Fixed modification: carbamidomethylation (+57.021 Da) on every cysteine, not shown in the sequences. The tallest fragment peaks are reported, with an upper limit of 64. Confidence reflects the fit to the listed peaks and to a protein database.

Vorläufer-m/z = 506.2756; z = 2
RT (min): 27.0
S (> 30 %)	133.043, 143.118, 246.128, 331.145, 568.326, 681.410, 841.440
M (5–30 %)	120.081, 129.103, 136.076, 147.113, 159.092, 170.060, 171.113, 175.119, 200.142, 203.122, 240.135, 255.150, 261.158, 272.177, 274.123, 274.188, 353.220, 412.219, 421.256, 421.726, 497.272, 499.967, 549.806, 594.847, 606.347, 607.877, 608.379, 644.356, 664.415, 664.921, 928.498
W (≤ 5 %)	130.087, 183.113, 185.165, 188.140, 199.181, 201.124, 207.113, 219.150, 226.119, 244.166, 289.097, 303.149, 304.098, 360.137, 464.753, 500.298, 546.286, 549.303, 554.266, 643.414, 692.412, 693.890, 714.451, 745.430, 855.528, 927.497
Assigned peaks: {"y1+ +R": 175.119, "y2+ +V": 274.188, "y3+ +F": 421.256, "y4+ +F": 568.326, "y5+ +L": 681.410, "y6+ +C": 841.440, "b2+ +GL": 171.113, "b3+ +C": 331.145, "a2+": 143.118, "a3+": 303.149, "parent-H2O++": 497.272, "LC-CO internal": 246.128, "LF internal": 261.158, "LC internal": 274.123, "F immonium": 120.081, "C(cam) immonium": 133.043}
Potential peptides:
#1 GLCLFFVR - 99%
Mods: only the fixed ones
Molecular formula: C48H74N12O10S
Precursor error: -0.5 ppm
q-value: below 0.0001
From protein: Dynein axonemal heavy chain 8 (Dnah8, Q91XQ0)
Measured neutral mass: 1010.537 Da

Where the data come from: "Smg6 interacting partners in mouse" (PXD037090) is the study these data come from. The sample derives from Mus musculus. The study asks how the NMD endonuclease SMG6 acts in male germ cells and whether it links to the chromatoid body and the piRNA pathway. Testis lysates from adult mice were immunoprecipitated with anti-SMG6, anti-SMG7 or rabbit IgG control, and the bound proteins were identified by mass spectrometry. Experimental condition: material: chromatoid body from testis; genotype: control (Smg6 floxed, Ngn3-Cre negative); extract: DDX4 immunoprecipitation (chromatoid body isolation). The proteins had been digested by trypsin. MS instrument: LTQ Orbitrap Elite | fragmentation: HCD.